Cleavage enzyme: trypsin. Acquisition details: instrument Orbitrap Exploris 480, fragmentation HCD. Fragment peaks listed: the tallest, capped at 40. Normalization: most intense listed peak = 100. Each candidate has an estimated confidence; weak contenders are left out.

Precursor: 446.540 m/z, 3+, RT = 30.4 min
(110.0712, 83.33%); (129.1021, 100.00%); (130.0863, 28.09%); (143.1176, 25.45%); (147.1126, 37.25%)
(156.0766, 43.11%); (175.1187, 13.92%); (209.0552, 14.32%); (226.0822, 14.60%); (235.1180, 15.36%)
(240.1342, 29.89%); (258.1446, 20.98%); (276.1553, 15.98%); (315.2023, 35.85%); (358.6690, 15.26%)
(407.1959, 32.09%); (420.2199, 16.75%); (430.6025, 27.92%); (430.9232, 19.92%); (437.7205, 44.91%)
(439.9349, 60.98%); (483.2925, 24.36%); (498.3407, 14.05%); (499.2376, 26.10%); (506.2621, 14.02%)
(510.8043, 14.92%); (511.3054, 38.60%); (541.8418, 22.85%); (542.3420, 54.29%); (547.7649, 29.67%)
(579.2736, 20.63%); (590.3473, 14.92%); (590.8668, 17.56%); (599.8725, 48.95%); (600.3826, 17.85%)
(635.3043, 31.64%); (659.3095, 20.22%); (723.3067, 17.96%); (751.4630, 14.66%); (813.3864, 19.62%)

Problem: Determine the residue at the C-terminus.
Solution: K, lysine.

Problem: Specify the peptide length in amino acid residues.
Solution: It has 13 residues.

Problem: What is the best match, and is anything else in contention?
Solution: ENPPSPHSNSSGK, high

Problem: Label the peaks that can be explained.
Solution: 147.1126 is y1 | 579.2736 is y6 | 358.6690 is y7++ | 813.3864 is y8 | 407.1959 is y8++ | 499.2376 is y10++ | 547.7649 is y11++ | 129.1021 is y1-H2O | 130.0863 is y1-NH3 | 226.0822 is b2-H2O | 110.0712 is imm. H